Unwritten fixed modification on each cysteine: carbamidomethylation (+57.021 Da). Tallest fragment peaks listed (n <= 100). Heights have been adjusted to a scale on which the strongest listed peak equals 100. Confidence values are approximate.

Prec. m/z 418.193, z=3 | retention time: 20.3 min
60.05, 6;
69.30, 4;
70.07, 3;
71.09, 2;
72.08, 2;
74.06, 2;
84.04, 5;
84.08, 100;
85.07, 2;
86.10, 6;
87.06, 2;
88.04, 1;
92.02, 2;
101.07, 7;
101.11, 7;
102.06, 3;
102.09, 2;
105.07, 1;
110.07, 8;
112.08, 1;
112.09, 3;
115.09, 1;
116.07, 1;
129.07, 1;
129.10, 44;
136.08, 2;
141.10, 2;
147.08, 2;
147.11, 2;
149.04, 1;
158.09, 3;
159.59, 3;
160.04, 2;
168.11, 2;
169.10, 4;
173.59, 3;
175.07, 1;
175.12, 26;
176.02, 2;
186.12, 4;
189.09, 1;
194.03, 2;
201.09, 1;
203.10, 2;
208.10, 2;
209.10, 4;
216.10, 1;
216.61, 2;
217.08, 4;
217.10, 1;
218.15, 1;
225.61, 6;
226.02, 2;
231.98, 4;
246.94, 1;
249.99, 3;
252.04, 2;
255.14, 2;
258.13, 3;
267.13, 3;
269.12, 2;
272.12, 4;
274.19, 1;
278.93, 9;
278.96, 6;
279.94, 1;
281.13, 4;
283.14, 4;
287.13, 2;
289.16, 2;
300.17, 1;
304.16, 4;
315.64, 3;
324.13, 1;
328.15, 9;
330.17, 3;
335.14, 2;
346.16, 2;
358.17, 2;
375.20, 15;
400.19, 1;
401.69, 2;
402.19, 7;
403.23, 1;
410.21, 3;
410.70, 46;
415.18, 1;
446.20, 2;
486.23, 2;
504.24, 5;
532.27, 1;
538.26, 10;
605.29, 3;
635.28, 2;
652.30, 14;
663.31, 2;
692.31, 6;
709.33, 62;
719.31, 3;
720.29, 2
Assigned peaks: imm. S 60.05 | imm. T 74.06 | imm. E-H2O 84.04 | imm. Q 101.07 | imm. E 102.06 | imm. H 110.07 | imm. R-NH3 112.09 | y1-NH3 158.09 | b3²⁺ 173.59 | y1 175.12 | b4-H2O²⁺ 208.10 | b2 209.10 | b4²⁺ 217.10 | b5-H2O²⁺ 272.12 | b5²⁺ 281.13 | y2-NH3 287.13 | y2 304.16 | b6-H2O²⁺ 315.64 | b3-H2O 328.15 | b3 346.16 | y3-NH3 358.17 | y3 375.20 | b4-H2O 415.18 | y4-H2O 486.23 | y4 504.24 | y5 605.29
Candidate sequences:
* HAHSQSTEAER 0.99
Chemical formula: C49H77N19O20
Theoretical neutral mass: 1251.5592 Da
Explained intensity: 23%
Cleavages seen: 9 of 10
Observed mass: 1251.557 Da

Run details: The study covers Bos taurus and Mus musculus. Recorded for this sample: material: lung tissue; extract: DCP-Bio1 pull-down of cysteine-sulfenylated proteins. Digested with trypsin. Mass spectrometer: Q Exactive Plus.